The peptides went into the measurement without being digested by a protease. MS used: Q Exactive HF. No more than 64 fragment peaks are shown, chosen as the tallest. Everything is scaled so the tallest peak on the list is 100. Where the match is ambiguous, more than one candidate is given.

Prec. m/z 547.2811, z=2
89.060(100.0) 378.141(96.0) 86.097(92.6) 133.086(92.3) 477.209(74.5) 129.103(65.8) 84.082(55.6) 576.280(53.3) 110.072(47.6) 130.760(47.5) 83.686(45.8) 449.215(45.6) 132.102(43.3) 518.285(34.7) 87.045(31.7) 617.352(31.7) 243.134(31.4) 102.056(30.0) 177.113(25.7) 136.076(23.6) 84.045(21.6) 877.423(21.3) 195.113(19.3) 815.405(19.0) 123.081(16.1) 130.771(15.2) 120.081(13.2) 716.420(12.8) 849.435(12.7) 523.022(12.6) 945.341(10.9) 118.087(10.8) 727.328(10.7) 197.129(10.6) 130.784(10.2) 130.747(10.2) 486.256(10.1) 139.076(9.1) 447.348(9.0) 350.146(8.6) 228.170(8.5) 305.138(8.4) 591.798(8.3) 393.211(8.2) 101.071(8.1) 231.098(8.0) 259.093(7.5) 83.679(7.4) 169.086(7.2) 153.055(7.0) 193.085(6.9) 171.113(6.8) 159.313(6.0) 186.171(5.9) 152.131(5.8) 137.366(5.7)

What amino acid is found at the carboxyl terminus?
Leucine or isoleucine [L/I].

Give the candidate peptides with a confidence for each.
[-17.0265]-QEHVVKEEL - very high

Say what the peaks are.
y1: 132.102
y4: 518.285
y5: 617.352
y6: 716.420
b3: 378.141
b4: 477.209
b5: 576.280
y2-H2O: 243.134
b7-H2O: 815.405
a1: 84.045
a3: 350.146
a4: 449.215
internal VKEE: 486.256
imm. K-NH3: 84.082
imm. L/I: 86.097
imm. Q: 101.071
imm. E: 102.056
imm. H: 110.072

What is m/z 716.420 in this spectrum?
m/z 716.420 represents y6, namely the last 6 residues (VVKEEL), charge 1+.